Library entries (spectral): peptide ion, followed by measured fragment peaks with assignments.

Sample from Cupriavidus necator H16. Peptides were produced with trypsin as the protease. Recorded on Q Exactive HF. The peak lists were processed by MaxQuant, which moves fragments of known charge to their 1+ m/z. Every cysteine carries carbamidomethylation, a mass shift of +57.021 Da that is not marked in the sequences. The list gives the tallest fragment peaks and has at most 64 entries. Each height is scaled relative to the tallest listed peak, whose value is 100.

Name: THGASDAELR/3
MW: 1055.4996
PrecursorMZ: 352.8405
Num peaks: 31
102.055 9 imm(E)
110.071 19 imm(H)
115.087 10
116.071 7
120.081 100
129.103 30
147.113 7
158.092 9 y1-NH3
159.113 4
175.119 54 y1
211.887 9
216.097 6 int. GAS
219.149 42
239.113 8 b2
247.143 7
254.124 7
271.151 6
288.202 17 y2
296.138 4 b3
334.890 4
360.235 11
390.209 19
417.243 5 y3
427.244 6
429.059 4
437.223 14
440.257 5
455.235 24
457.288 69
496.299 4
592.979 5
How sure: 0.98

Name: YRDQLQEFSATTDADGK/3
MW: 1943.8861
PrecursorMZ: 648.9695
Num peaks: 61
101.071 17 imm(Q)
102.055 13 imm(E)
103.055 8
110.072 6
120.081 100 imm(F)
129.066 5
129.102 17 y1-H2O
130.087 10 y1-NH3
131.082 4 int. SA-CO
131.118 3
133.044 3
136.076 13 imm(Y)
147.113 13 y1
159.077 5 int. SA
169.098 4
171.113 3
186.124 4 y2-H2O
196.670 2
197.130 3
204.134 19 y2
207.114 3 int. FS-CO
211.029 10
230.116 3 int. QE-CO
231.115 3
235.108 3 int. FS
240.097 3 int. QE-H2O
241.082 6
242.150 3 int. QL
249.124 4
257.162 5
258.110 9 int. QE
258.146 9
262.086 8
275.172 12
303.145 3 b2-NH3
319.161 7 y3
329.180 3
337.161 3
357.159 4
361.241 3
377.585 3
388.250 3
390.198 12 y4
436.222 4
505.224 4 y5
563.266 14
564.256 3
606.274 8 y6
629.398 3
676.346 12 b5
707.319 16 y7
778.356 14 y8
804.398 11 b6
847.362 4
865.385 9 y9
905.454 5
906.439 4
933.448 14 b7
934.440 4
1012.469 4 y10
1256.018 3
How sure: 0.99